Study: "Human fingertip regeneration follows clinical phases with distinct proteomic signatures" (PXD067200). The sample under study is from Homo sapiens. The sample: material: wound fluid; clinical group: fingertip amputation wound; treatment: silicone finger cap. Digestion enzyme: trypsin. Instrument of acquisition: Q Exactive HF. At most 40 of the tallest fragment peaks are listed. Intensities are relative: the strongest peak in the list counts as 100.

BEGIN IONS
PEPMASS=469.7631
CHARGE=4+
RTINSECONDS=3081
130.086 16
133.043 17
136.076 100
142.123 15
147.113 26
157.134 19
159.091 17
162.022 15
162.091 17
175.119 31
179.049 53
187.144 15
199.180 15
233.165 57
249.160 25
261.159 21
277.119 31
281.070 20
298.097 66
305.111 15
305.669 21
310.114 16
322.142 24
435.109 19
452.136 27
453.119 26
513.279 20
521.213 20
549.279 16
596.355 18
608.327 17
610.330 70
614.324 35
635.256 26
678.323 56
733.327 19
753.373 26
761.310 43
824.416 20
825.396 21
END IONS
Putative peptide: ITGYIIKYEK[Carbamidomethyl]PGSPPR
Estimated confidence: speculative, 20%
Lower-ranked matches: ITGYIIK[Carbamidomethyl]YEKPGSPPR (speculative, 15%)
Neutral mass: 1875.023 Da
What each peak is (first sequence): 136.076 [imm(Y)] | 175.119 [y1] | 187.144 [a2] | 305.669 [y6^2+] | 322.142 [int. TGY] | 513.279 [y5] | 608.327 [y10^2+] | 610.330 [y6]